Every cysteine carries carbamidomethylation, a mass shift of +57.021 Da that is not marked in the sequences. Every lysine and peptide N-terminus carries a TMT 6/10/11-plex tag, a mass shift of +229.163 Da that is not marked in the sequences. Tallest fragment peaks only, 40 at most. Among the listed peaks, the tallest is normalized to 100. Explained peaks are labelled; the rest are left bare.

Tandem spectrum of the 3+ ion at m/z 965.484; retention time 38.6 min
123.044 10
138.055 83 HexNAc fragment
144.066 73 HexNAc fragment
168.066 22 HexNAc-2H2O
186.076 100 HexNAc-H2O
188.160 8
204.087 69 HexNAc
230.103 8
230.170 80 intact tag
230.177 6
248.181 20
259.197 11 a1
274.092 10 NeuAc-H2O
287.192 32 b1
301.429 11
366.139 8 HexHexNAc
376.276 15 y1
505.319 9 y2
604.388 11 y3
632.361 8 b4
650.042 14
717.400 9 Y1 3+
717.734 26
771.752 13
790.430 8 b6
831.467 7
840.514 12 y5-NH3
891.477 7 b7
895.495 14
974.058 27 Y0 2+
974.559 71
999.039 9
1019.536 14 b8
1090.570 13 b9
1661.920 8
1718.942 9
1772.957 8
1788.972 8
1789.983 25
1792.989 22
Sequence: GPTFSATQAPRVEK plus O-linked sugar of composition HexNAc1Hex1NeuAc2 (+947.323 Da), site not determined, 90%
Precursor neutral mass: 2893.430 Da

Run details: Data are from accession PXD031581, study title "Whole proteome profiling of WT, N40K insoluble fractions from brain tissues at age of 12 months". This sample is of Mus musculus origin. Proteins were cut into peptides with trypsin. Note that the data were acquired on Q Exactive HF with HCD fragmentation.